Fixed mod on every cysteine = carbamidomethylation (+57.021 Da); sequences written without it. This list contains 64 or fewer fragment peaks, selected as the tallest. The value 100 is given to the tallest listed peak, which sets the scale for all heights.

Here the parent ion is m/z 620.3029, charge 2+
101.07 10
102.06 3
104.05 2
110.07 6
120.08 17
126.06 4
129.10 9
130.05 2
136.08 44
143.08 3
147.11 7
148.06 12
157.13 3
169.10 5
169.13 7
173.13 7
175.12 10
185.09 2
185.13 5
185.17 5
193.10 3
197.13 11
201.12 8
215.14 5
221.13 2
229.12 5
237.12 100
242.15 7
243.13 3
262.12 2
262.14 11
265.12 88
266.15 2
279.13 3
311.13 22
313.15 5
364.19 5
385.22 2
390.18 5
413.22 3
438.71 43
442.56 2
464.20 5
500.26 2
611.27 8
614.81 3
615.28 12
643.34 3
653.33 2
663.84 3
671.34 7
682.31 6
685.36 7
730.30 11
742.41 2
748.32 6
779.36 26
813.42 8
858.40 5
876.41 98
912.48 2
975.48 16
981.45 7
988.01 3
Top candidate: TYVPPAFSDDK
Estimated probability: 0.99
Modifications: none | Monoisotopic mass: 1238.5819 Da | Precursor error: +7.5 ppm | Matched intensity: 72% | Protein match: Alpha-fetoprotein (AFP, P02771) | Protein's organism: Homo sapiens | Observed mass: 1238.591 Da
Fragment annotation: y1 147.11, y2 262.14, y4 464.20, y5 611.27, y6 682.31, y7 779.36, y7 2+ 390.18, y8 876.41, y8 2+ 438.71, y9 975.48, b2 265.12, b3 364.19, y1-H2O 129.10, y8-H2O 858.40, a2 237.12, int PA 169.10, int VP-CO 169.13, int VP 197.13, int PPA 266.15, int PPAF 413.22, int PPAFS 500.26, int PPAFSD 615.28, immonium F 120.08, immonium Y 136.08

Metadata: Sample origin: Homo sapiens. Recorded for this sample: method: Q Exactive, LC-MS/MS. Fragmentation was carried out by HCD.